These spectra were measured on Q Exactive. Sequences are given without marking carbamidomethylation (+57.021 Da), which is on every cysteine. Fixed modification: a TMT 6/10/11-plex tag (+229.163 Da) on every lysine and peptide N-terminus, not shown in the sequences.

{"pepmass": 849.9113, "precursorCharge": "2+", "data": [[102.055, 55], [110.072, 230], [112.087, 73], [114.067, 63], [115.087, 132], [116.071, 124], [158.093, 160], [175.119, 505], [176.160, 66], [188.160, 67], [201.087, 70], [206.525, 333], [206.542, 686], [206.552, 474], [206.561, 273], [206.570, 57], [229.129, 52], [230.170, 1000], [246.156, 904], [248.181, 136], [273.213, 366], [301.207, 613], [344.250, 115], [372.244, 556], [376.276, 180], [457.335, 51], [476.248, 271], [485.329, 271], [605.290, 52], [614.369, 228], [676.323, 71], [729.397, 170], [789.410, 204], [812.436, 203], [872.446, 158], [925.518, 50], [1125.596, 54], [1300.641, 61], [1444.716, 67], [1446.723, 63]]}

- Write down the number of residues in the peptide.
  Peptide length = 13 residues.

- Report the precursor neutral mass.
  Neutral mass: 1697.808 Da; formula: (m/z − 1.00728) × 2.

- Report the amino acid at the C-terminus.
  Residue: arginine (R).

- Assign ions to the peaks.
  175.119 = y1, 246.156 = y2, 476.248 = y4, 605.290 = y5, 676.323 = y6, 789.410 = y7, 301.207 = b1, 372.244 = b2, 485.329 = b3, 614.369 = b4, 729.397 = b5, 158.093 = y1-NH3, 229.129 = y2-NH3, 872.446 = y8-H3PO4, 1300.641 = y12-H3PO4, 812.436 = b6-H3PO4, 925.518 = b7-H3PO4, 1125.596 = b9-H3PO4, 273.213 = a1, 344.250 = a2, 457.335 = a3, 201.087 = int. AE, 102.055 = imm(E), 112.087 = imm(R-NH3), 230.170 = whole tag

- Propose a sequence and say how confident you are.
  AALEDT(+79.97)LAETEAR
Confidence in the match: near certain

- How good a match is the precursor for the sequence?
  The mass error is +0.3 ppm, as the calculated m/z is 849.9111.

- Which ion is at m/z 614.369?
  That's b4 at m/z 614.369, in other words the first 4 residues (AALE), charge 1+.

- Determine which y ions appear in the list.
  y1, y2, y4, y5, y6 and y7.

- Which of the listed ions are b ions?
  b1, b2, b3, b4 and b5.